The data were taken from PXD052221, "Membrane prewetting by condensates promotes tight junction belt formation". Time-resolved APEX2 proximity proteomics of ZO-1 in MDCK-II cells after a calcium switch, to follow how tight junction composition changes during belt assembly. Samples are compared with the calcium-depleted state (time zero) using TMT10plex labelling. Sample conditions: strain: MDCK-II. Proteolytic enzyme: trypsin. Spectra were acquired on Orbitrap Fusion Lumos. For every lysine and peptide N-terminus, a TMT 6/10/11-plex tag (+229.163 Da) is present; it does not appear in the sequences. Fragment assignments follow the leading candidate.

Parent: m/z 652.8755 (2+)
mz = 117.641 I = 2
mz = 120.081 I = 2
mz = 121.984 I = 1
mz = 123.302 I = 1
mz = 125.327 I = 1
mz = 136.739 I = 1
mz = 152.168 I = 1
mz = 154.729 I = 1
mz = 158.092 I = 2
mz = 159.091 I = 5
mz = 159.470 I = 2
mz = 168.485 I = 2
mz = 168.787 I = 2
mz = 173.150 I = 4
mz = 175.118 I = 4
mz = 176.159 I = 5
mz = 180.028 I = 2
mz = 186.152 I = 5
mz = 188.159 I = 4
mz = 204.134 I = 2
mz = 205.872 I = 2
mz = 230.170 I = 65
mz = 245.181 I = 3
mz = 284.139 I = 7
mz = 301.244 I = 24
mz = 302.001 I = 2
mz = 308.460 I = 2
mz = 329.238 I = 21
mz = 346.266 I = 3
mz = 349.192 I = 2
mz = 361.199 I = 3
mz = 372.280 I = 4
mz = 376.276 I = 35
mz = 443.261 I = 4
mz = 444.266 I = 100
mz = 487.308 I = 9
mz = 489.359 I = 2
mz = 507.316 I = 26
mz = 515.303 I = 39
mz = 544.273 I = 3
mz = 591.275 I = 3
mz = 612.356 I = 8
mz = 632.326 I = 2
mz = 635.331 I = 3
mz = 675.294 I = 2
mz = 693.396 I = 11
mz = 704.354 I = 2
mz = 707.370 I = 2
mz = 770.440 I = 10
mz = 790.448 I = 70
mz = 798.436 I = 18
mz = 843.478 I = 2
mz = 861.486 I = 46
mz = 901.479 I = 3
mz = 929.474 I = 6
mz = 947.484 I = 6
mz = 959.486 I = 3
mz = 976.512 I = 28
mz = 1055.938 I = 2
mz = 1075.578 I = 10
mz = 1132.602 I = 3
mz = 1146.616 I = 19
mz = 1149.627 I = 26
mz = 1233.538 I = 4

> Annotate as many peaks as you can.
376.28 y1 | 507.32 y2 | 693.40 y3 | 790.45 y4 | 861.49 y5 | 976.51 y6 | 329.24 b1 | 444.27 b2 | 515.30 b3 | 612.36 b4 | 798.44 b5 | 929.47 b6 | 959.49 y6-NH3 | 301.24 a1 | 487.31 a3 | 770.44 a5 | 901.48 a6 | 284.14 internal PW | 159.09 immonium W | 230.17 tag ion

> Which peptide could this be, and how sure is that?
VDAPWMK (confidence 99%)

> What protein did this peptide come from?
D-amino-acid oxidase (DAO, A0A8I3PRZ0), residues 223 to 229 (not unique: other genes encoding it, 1).

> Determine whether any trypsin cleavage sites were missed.
No missed cleavages.

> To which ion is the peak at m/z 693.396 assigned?
m/z 693.396 corresponds to y3, i.e. the last 3 residues (WMK), charge 1+.

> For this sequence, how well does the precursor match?
By calculation the m/z is 652.8755, which means an error of 0.0 ppm.